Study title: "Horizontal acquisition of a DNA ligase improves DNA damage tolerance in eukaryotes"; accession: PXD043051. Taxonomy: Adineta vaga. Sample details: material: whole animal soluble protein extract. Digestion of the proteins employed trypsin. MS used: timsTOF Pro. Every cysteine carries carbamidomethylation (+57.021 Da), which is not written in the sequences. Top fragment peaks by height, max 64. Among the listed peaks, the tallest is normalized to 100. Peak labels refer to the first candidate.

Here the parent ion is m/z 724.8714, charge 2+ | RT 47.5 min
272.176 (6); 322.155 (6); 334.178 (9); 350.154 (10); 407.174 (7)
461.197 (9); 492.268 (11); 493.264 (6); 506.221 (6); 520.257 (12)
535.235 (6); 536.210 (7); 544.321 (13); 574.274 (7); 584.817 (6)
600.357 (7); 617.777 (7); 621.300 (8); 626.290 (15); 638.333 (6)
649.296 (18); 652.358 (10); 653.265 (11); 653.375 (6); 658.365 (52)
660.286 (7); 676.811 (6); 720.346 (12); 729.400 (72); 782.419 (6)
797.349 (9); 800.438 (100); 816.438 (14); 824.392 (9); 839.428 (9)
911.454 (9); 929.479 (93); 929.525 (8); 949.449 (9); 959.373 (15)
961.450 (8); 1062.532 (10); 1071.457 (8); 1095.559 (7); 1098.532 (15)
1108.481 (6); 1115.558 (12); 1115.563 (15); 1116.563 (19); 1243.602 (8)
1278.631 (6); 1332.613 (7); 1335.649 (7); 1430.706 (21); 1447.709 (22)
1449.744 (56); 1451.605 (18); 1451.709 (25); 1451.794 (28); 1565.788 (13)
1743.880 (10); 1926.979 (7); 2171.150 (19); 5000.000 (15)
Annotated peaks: y5 544.321, y6 +N 658.365, y7 +A 729.400, y8 +A 800.438, y9 +E 929.479, y10 +W 1115.558, y11 +Y 1278.631, y12 +G 1335.649, b3 +IGY 334.178, b4 +W 520.257, b5 +E 649.296, b6 +A 720.346, y10-NH3 1098.532, a5 621.300, internal-GYW 407.174
Peptide call: IGYWEAANGAQIR
Confidence: very strong, 99%
Modified residues: none; Theoretical neutral mass: 1447.7208 Da; Mass error: +5.1 ppm; Matched intensity: 44%; Precursor neutral mass: 1447.728 Da